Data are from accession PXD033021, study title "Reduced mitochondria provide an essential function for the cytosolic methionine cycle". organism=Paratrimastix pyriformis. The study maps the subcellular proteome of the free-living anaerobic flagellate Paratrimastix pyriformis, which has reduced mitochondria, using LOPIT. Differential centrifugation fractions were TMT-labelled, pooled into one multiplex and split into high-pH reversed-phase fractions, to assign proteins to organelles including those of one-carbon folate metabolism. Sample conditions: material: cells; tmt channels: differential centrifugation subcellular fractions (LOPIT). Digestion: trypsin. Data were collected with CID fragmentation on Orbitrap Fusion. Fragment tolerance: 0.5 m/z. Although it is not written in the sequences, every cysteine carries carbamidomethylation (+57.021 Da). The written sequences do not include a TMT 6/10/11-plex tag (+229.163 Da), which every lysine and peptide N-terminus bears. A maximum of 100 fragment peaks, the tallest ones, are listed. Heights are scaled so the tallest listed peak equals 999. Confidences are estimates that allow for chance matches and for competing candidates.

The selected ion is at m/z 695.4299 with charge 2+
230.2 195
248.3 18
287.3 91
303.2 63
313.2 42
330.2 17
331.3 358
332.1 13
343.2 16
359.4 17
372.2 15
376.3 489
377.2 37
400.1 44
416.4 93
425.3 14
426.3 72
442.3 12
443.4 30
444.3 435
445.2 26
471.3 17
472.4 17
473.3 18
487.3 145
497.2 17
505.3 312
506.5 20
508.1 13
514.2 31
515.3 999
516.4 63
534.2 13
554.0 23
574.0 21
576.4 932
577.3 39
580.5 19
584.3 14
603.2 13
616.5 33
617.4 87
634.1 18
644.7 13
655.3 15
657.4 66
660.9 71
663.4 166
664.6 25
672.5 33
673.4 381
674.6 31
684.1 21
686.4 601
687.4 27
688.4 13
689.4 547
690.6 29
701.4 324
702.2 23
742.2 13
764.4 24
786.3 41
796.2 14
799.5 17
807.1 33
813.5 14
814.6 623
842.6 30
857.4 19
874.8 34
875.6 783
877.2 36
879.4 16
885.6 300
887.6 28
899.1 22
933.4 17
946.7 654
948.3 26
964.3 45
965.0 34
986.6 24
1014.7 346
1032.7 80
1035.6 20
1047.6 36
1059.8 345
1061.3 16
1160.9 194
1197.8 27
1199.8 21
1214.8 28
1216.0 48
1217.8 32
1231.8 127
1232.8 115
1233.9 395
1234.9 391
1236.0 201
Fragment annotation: 376.3 = y1 +K, 505.3 = y2 +E, 576.4 = y3 +A, 689.4 = y4 +I, 875.6 = y5 +W, 946.7 = y6 +A, 1059.8 = y7 +L, 331.3 = b1 +T, 444.3 = b2 +L, 515.3 = b3 +A, 701.4 = b4 +W, 814.6 = b5 +I, 885.6 = b6 +A, 1014.7 = b7 +E, 672.5 = y4-NH3, 426.3 = b2-H2O, 303.2 = a1, 416.4 = a2, 986.6 = a7, 487.3 = a3 or y2-H2O, 686.4 = parent-H2O²⁺, 377.2 = y1 isotope, 445.2 = b2 isotope, 506.5 = y2 isotope, 516.4 = b3 isotope, 577.3 = y3 isotope, 702.2 = b4 isotope
Proposed peptides:
  TLAWIAEK [high]
PTMs: only the fixed ones
Elemental formula: C60[13C]8H110N12[15N]2O16
Calculated monoisotopic mass: 1388.8433 Da
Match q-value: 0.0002
Precursor neutral mass: 1388.845 Da
Order not fixed by the main ion series: none